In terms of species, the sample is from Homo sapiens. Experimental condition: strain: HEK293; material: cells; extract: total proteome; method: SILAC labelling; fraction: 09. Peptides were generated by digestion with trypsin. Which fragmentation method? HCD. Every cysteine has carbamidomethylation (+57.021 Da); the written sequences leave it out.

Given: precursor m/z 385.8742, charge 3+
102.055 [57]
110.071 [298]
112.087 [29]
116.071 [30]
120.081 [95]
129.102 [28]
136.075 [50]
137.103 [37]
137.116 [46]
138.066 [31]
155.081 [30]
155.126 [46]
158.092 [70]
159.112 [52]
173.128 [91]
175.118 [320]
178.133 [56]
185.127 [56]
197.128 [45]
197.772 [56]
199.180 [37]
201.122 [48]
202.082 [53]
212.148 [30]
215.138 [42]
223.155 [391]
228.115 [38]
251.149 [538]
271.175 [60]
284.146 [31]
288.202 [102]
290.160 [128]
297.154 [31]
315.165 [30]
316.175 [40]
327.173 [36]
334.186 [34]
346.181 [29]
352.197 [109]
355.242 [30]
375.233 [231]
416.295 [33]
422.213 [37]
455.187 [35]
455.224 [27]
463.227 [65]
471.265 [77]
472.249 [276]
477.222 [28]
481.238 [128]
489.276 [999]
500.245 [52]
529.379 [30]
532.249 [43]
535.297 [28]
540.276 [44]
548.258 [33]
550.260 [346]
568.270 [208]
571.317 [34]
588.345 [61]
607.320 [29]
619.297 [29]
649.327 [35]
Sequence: HITESVNSIR
Reliability: 0.99
Modifications: none | Elemental formula: C48H82N16O17 | Monoisotopic mass: 1154.6044 Da | Intensity explained: 77% | Source protein: 1-phosphatidylinositol 4,5-bisphosphate phosphodiesterase beta-3 (PLCB3, Q01970) | Location: 1128-1137 | Taxon: Homo sapiens | Observed mass: 1154.601 Da | Order taken from the database: H1-I2
Marked peaks:
imm E 102.06
imm H 110.07
imm R-NH3 112.09
y1-NH3 158.09
int. SI-CO 173.13
y1 175.12
int. IT-H2O 197.13
int. SI 201.12
int. NS 202.08
int. IT 215.14
a2 223.16
b2 251.15
y2-NH3 271.18
y2 288.20
int. NSI-H2O 297.15
int. NSI 315.17
b3-H2O 334.19
b3 352.20
y3 375.23
b4-H2O 463.23
y4-H2O 471.27
y4-NH3 472.25
b4 481.24
y4 489.28
a5 540.28
b5-H2O 550.26
b5 568.27
y5-NH3 571.32
y5 588.35
b6-H2O 649.33